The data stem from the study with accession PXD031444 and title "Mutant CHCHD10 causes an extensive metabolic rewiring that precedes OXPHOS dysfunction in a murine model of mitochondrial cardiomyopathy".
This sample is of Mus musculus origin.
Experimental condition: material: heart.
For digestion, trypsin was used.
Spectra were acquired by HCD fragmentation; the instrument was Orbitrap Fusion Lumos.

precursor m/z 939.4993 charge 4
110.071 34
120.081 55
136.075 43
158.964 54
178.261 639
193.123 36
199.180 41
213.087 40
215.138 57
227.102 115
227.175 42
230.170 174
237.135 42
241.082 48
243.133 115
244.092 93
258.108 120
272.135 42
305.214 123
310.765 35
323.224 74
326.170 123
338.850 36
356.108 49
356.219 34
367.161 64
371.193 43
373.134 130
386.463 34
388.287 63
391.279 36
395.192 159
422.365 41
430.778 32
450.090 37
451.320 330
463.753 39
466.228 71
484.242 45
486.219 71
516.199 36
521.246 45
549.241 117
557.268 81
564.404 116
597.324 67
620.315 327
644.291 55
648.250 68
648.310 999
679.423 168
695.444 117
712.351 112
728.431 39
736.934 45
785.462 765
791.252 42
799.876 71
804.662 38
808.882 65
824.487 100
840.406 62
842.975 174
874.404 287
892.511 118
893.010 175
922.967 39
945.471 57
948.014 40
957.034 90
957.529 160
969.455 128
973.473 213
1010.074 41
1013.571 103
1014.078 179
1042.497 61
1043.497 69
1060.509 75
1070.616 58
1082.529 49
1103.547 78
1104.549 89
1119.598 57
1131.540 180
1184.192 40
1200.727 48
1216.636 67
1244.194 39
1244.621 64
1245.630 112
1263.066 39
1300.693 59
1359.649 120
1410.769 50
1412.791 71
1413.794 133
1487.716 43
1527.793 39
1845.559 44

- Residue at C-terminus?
  Residue: lysine (K).

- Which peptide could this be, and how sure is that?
  - RDNYVPEVSALDQEIIEVDPDTK[+304.2071]EMLK[+304.2071]: 0.99

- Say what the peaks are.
  451.320 y1+; 564.404 y2+; 695.444 y3+; 824.487 y4+; 679.423 y6++; 736.934 y7++; 785.462 y8++; 842.975 y9++; 892.511 y10++; 957.034 y11++; 1013.571 y12++; 272.135 b2+; 549.241 b4+; 648.310 b5+; 874.404 b7+; 973.473 b8+; 1060.509 b9+; 1131.540 b10+; 1244.621 b11+; 1359.649 b12+; 1487.716 b13+; 808.882 b14++; 1042.497 b9-H2O+; 557.268 b10-H2O++; 799.876 b14-H2O++; 521.246 a4+; 620.315 a5+; 1103.547 a10+; 1216.636 a11+; 199.180 int. II-CO; 213.087 int. DP; 215.138 int. EI-CO; 227.102 int. PE; 227.175 int. II; 243.133 int. EI; 244.092 int. DQ; 258.108 int. QE; 326.170 int. VPE; 356.219 int. EII; 371.193 int. QEI; 373.134 int. DQE; 484.242 int. PEVSA; 486.219 int. LDQE; 597.324 int. PEVSAL; 136.075 immonium Y; 305.214 whole tag; 893.010 y10++ M+1; 957.529 y11++ M+1; 1014.078 y12++ M+1; 1043.497 b9-H2O+ M+1; 1104.549 a10+ M+1

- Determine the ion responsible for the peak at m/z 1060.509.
  Identity of m/z 1060.509: b9+ - the first 9 residues (RDNYVPEVS), charge 1+.

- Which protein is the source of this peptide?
  Small ribosomal subunit protein eS17 (Rps17, P63276), residues 81 to 107.

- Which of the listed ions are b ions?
  b2, b4, b5, b7, b8, b9, b10, b11, b12, b13 and b14.